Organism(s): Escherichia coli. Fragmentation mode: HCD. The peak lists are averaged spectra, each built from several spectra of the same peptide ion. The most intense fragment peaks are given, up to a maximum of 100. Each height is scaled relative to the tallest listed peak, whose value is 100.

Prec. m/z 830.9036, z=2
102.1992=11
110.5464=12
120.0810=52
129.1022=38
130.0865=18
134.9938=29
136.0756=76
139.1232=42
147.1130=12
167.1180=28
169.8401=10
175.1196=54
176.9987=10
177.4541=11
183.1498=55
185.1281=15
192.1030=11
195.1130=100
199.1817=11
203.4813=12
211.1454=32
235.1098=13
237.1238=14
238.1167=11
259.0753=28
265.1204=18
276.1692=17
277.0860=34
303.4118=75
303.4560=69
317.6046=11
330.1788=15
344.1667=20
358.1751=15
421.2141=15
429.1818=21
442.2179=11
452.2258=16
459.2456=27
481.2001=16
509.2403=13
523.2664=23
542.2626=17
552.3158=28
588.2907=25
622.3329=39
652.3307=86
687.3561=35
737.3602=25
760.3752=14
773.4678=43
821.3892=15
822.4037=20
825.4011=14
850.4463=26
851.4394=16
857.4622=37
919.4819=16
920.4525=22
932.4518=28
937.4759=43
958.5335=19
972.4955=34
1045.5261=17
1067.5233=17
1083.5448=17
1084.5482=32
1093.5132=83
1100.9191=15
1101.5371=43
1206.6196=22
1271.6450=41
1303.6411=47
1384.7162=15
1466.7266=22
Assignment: EM[Oxidation]IGIEDGIVEFHR - 0.99
Molecular formula: C72H113N19O24S | Monoisotopic mass: 1659.7927 Da | Explained intensity: 24% | From protein: Metal-binding protein ZinT (zinT, P76344) | Location: 106-119 | Taxon: Escherichia coli | Order not shown by the fragments: E1-M2, G4-I5, G8-I9, F12-H13
Matched peaks: 175.12 = y1 | 120.08 = imm(F) | 1101.54 = y9 | 1271.65 = y11 | 857.46 = y7 | 687.36 = y5 | 277.09 = b2 | 972.50 = y8 | 259.08 = b2-H2O | 459.25 = y3 | 588.29 = y4 | 429.18 = b4-H2O | 822.40 = parent-NH3^2 | 1083.54 = y9-H2O | 542.26 = b5-H2O | 1384.72 = y12 | 442.22 = y3-NH3